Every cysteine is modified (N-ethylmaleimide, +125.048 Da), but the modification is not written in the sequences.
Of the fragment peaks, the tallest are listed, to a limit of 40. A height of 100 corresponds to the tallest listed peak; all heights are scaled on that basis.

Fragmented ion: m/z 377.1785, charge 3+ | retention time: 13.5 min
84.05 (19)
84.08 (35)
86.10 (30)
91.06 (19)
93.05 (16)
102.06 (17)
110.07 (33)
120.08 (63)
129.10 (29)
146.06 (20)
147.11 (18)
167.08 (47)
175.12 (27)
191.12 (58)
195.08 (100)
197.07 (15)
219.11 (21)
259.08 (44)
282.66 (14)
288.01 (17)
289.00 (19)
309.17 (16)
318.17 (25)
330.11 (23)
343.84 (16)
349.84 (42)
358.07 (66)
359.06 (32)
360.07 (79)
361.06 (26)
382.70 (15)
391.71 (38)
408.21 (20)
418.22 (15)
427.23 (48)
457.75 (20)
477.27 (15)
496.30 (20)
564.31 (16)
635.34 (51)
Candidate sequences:
- EM(+15.99)AFGTSKDK, 99%
PTMs: oxidation on M2
Monoisotopic mass: 1128.5121 Da
Share of listed intensity explained: 38%
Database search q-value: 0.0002
Measured neutral mass: 1128.514 Da
Order not shown by the fragments: E1-M2, G5-T6, S7-D9
Explained peaks:
84.05 → Imm-E-H2O
84.08 → Imm-K-NH3
102.06 → a_1
120.08 → Imm-F
129.10 → y_1-H2O
147.11 → y_1
259.08 → b_2-H2O
309.17 → y_6-H2O++
318.17 → y_6++
330.11 → b_3-H2O
382.70 → y_7-H2O++
391.71 → y_7++
418.22 → y_8-H2O++
427.23 → y_8++
477.27 → y_4
635.34 → y_6

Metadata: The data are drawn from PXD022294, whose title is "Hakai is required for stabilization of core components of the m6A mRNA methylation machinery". The origin of the sample is Drosophila melanogaster. Experimental condition: strain: S2R+; material: cells; silac mix: Hakai knockdown (heavy) vs lacZ control knockdown (light), forward. The protease here was trypsin. Peptides were fragmented with HCD and the spectra were recorded on Q Exactive Plus.